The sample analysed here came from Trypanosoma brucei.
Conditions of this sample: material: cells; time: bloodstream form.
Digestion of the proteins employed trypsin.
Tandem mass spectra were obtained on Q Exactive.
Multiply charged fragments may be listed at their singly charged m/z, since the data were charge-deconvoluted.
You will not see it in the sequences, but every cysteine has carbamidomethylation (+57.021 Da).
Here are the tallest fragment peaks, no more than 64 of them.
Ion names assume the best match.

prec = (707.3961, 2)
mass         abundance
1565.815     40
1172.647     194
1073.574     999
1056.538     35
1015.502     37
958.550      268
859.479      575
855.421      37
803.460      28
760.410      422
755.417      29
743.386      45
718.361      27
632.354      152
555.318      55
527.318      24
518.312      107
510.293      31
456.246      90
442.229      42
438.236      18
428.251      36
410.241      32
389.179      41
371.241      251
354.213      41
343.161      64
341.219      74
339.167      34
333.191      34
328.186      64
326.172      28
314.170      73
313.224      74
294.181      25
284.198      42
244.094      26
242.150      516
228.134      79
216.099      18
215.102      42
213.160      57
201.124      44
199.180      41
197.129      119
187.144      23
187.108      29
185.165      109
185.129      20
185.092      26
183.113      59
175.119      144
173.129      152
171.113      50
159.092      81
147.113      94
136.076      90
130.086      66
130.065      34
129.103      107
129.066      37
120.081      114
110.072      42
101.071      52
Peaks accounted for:
175.119 → y1
371.241 → y3
518.312 → y4
632.354 → y5
760.410 → y6
859.479 → y7
958.550 → y8
1073.574 → y9
1172.647 → y10
129.066 → b2
242.150 → b3
341.219 → b4
456.246 → b5
555.318 → b6
354.213 → y3-NH3
743.386 → y6-NH3
438.236 → b5-H2O
101.071 → a2
313.224 → a4
428.251 → a5
527.318 → a6
185.129 → internal AL
185.165 → internal LV-CO
187.108 → internal VD-CO
197.129 → internal PV
213.160 → internal LV
215.102 → internal VD
228.134 → internal VQ
284.198 → internal ALV
314.170 → internal VDV
328.186 → internal LVD
442.229 → internal DVVQ
120.081 → imm F
First choice: GALVDVVQNFPVR
Chance of being right: 99%
Modifications: none
Precursor mass error: +0.0 ppm
Explained intensity: 77%
Protein: Arginine N-methyltransferase, putative (Tb10.70.3860, Q38BP3)
Residues: 196-208
Species: Trypanosoma brucei